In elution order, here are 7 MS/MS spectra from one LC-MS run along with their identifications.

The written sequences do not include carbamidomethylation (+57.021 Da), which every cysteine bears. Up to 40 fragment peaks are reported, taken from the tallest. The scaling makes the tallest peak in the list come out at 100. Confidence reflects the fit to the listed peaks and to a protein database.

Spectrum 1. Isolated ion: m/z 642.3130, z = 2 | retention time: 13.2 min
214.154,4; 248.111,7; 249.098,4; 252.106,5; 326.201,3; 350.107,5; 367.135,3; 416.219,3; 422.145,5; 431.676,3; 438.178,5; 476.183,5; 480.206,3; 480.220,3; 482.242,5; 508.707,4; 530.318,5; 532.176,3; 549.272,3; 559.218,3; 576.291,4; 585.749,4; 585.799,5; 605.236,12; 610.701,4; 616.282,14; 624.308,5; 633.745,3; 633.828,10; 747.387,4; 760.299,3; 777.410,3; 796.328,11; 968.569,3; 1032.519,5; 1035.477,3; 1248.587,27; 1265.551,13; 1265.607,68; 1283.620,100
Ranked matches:
1. NHDAVEETQLK	0.90
Mods: none | Elemental formula: C53H86N16O21 | Precursor mass error: -3.0 ppm | Explained intensity: 33% | Bond coverage: 3 of 10 | Protein match: Amino acid permease-associated region (Fjoh_3147, A5FF61) | Order not shown by the fragments: N1-H2, A4-V5, E6-K11
Fragment annotation: 252.106: b2; 350.107: b3-NH3; 367.135: b3; 576.291: y10-H2O++; 747.387: y6; 1032.519: y9; 1283.620: prec

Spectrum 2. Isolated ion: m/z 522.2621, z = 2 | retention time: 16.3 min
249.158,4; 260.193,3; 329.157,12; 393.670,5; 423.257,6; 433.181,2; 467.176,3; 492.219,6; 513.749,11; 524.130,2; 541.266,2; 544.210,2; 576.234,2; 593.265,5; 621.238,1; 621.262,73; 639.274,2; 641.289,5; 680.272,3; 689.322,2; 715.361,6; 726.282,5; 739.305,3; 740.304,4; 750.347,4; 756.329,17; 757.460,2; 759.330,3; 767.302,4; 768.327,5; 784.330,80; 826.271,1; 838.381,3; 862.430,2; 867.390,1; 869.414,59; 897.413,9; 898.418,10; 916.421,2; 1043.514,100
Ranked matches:
1. RGDYEYIK	0.99
Mods: none | Elemental formula: C47H70N12O15 | Precursor mass error: +1.2 ppm | Explained intensity: 85% | Bond coverage: 5 of 7 | Order not shown by the fragments: R1-D3
Fragment annotation: 260.193: y2; 329.157: b3; 423.257: y3; 492.219: b4; 513.749: prec-NH3++; 593.265: a5; 621.262: b5; 715.361: y5; 756.329: a6; 767.302: b6-NH3; 784.330: b6; 869.414: y7-H2O; 897.413: b7; 898.418: b7 iso1; 1043.514: prec

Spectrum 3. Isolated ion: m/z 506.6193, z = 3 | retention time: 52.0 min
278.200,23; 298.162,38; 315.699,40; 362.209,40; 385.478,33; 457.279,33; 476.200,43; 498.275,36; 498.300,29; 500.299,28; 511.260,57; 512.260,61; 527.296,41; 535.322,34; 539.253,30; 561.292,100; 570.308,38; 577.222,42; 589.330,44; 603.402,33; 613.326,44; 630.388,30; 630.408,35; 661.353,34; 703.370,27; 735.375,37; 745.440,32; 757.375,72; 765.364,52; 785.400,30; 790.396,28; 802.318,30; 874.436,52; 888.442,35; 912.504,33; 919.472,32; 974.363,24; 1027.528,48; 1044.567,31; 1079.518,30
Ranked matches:
1. FKIQLNANNITNK	0.90
Mods: none | Elemental formula: C67H112N20O20 | Precursor mass error: -0.1 ppm | Explained intensity: 28% | Bond coverage: 4 of 12 | Order not shown by the fragments: F1-L5, N6-A7, N9-I10, T11-K13
Fragment annotation: 315.699: b5++; 362.209: y3; 457.279: y4-H2O; 570.308: b10-NH3++; 589.330: y5; 613.326: y11-NH3++; 630.388: b5; 703.370: y6; 757.375: y7-NH3; 888.442: y8; 912.504: b8-NH3

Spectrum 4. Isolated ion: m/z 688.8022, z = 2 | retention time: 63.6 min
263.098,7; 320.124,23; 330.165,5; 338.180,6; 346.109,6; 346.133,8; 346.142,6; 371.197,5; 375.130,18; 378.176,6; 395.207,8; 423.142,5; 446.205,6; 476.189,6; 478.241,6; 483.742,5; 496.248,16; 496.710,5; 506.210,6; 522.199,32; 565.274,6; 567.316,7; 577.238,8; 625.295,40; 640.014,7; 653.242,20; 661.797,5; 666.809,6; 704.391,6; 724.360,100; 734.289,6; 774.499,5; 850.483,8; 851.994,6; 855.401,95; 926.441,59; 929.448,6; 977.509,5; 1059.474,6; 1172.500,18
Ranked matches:
1. GFDMAMVETGYR	0.99
Mods: none | Elemental formula: C59H89N15O19S2 | Precursor mass error: -0.2 ppm | Explained intensity: 73% | Bond coverage: 9 of 11 | Protein match: Hypothetical lipoprotein (Fjoh_2993, A5FFK2) | Order not shown by the fragments: G1-F2, Y11-R12
Fragment annotation: 320.124: b3; 330.165: int VET; 338.180: y2; 378.176: y3-NH3; 395.207: y3; 478.241: y4-H2O; 496.248: y4; 522.199: b5; 625.295: y5; 653.242: b6; 724.360: y6; 734.289: b7-H2O; 855.401: y7; 926.441: y8; 1172.500: y10

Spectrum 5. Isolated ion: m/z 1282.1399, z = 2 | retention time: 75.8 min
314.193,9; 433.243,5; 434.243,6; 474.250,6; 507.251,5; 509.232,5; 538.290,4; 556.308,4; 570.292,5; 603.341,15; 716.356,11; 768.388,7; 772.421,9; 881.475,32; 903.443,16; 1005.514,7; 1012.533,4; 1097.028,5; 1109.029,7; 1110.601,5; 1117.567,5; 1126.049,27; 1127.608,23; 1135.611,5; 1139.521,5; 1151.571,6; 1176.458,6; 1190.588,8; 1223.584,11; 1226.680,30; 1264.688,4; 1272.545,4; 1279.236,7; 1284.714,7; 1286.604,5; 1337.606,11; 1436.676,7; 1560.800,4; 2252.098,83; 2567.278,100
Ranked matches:
1. AIQPQETLFVVDSMTGQDAVNTAK	0.90
Mods: none | Elemental formula: C110H179N29O39S | Precursor mass error: +0.7 ppm | Explained intensity: 37% | Bond coverage: 9 of 23 | Protein match: Signal recognition particle protein (ffh, A0A1M5KVF0) | Order not shown by the fragments: A1-Q3, P4-Q5, E6-T7, F9-V10, D12-T15, G16-D18, A19-V20, N21-K24
Fragment annotation: 433.243: y4; 538.290: b5; 603.341: y6; 716.356: int PQETLF; 768.388: b7; 881.475: b8; 903.443: y9; 1110.601: b10-NH3; 1126.049: y21++; 1127.608: b10; 1226.680: b11; 1337.606: y13; 1436.676: y14

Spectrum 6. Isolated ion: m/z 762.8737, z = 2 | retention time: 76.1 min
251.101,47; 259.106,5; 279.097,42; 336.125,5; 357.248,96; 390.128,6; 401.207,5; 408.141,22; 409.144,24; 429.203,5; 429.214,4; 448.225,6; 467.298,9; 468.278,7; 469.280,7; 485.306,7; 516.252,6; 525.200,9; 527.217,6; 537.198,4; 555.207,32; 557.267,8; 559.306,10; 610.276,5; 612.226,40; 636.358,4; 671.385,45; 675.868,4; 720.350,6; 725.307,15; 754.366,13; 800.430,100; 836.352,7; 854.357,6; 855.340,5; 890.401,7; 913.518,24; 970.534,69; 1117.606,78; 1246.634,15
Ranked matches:
1. DYEFGIEWQPIK	0.99
Mods: none | Elemental formula: C73H101N15O21 | Precursor mass error: +2.1 ppm | Explained intensity: 87% | Bond coverage: 8 of 11 | Protein match: Phosphate-selective porin O and P (SAMN05444388_11164, A0A1M7EWZ4) | Order not shown by the fragments: D1-Y2, P10-K12
Fragment annotation: 251.101: a2; 279.097: b2; 357.248: y3; 390.128: b3-H2O; 408.141: b3; 429.214: int IEW; 467.298: y4-H2O; 468.278: y4-NH3; 485.306: y4; 537.198: b4-H2O; 555.207: b4; 557.267: int IEWQ; 559.306: y9++; 612.226: b5; 671.385: y5; 725.307: b6; 754.366: prec-NH3++; 800.430: y6; 836.352: b7-H2O; 854.357: b7; 913.518: y7; 970.534: y8; 1117.606: y9; 1246.634: y10

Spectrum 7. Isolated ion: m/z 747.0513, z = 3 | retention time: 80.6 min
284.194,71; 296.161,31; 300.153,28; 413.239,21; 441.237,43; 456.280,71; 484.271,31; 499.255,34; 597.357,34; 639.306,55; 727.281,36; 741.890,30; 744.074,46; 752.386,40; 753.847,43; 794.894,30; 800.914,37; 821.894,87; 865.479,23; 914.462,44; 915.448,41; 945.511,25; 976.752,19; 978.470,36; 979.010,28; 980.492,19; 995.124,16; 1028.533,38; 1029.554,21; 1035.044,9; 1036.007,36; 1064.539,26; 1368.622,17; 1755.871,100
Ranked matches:
1. LGIEAIGQYEHYLLEYATR	0.99
Mods: none | Elemental formula: C103H155N25O31 | Precursor mass error: -0.0 ppm | Explained intensity: 55% | Bond coverage: 9 of 18 | Order not shown by the fragments: L1-I3, G7-Y9, E10-H11, E15-R19
Fragment annotation: 284.194: b3; 300.153: int GIE; 413.239: b4; 456.280: a5; 484.271: b5; 597.357: b6; 639.306: y5; 752.386: y6; 800.914: b14++; 821.894: y13++; 865.479: y7; 945.511: b9; 978.470: y16++; 1028.533: y8; 1755.871: y14

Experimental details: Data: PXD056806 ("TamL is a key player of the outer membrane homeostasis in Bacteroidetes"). organism=Flavobacterium johnsoniae. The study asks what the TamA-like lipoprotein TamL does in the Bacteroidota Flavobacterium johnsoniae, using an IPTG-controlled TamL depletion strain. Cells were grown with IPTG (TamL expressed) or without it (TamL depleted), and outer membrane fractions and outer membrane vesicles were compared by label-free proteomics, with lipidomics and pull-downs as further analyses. Sample conditions: medium: CYE medium. The peptides result from digestion with trypsin. The instrument in this experiment was timsTOF Pro.